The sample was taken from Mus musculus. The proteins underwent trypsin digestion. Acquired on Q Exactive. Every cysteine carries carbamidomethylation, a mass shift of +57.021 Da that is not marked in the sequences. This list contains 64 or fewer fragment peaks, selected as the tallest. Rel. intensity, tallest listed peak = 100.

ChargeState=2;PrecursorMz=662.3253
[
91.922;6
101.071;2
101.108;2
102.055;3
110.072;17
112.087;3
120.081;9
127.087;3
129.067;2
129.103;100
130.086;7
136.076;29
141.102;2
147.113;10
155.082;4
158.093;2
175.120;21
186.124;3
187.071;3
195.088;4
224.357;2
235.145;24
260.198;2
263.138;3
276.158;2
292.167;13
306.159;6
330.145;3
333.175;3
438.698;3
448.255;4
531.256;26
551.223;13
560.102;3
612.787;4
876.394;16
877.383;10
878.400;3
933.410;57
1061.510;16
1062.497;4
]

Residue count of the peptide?
11 residues.

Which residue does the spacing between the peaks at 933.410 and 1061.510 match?
Delta = 128.100; match: lysine (K) (residue mass 128.095).

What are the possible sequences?
* VYKGPLDCSER (0.99)

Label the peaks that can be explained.
| m/z | ion |
|---|---|
| 101.108 | imm. K |
| 102.055 | imm. E |
| 112.087 | imm. R-NH3 |
| 127.087 | int GP-CO |
| 136.076 | imm. Y |
| 155.082 | int GP |
| 158.093 | y1-NH3 |
| 175.120 | y1 |
| 186.124 | int KG |
| 235.145 | a2 |
| 263.138 | b2 |
| 292.167 | int YK |
| 438.698 | y7^2 |
| 448.255 | b4 |
| 531.256 | y9^2 |
| 551.223 | y4 |
| 612.787 | y10^2 |
| 876.394 | y7 |
| 933.410 | y8 |
| 1061.510 | y9 |